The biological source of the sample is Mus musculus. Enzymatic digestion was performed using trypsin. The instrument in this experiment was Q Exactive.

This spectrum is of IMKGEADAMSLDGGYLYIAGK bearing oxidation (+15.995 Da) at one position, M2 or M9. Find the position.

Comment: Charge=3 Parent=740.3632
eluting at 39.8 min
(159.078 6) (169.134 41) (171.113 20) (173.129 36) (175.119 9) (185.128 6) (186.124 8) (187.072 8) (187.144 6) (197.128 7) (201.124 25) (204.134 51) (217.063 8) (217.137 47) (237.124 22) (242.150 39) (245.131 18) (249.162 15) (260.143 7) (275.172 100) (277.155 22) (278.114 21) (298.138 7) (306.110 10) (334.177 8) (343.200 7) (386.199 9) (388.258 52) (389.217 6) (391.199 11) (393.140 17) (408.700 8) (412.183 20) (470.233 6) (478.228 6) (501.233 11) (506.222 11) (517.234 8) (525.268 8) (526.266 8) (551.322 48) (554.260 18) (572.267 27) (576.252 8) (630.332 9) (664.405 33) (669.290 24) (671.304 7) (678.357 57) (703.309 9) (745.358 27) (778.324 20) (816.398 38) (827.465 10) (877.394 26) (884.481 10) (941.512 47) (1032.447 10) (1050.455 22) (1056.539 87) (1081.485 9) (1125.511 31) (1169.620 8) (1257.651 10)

M9 accounts for b2 at 245.131, b7 at 745.358 and b8 at 816.398, which M2 cannot do. With the modification at M9, the peptide reads IMKGEADAM(+15.99)SLDGGYLYIAGK.

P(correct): 99%
Ions assigned: 159.08: internal-GE-CO; 173.13: internal-SL-CO; 185.13: internal-IA; 186.12: y2-H2O; 187.07: internal-GE; 201.12: internal-SL; 204.13: y2; 217.14: a2; 242.15: internal-IAG; 245.13: b2; 249.16: internal-YL-CO; 260.14: internal-MK; 275.17: y3; 277.16: internal-YL; 278.11: internal-GGY; 306.11: internal-AM(+15.99)S; 334.18: internal-GYL; 388.26: y4; 391.20: internal-GGYL; 393.14: internal-DGGY; 408.70: b8++; 551.32: y5; 630.33: b6; 664.41: y6; 745.36: b7; 816.40: b8; 827.47: y7; 884.48: y8; 941.51: y9; 1032.45: b10-H2O; 1050.46: b10; 1056.54: y10; 1169.62: y11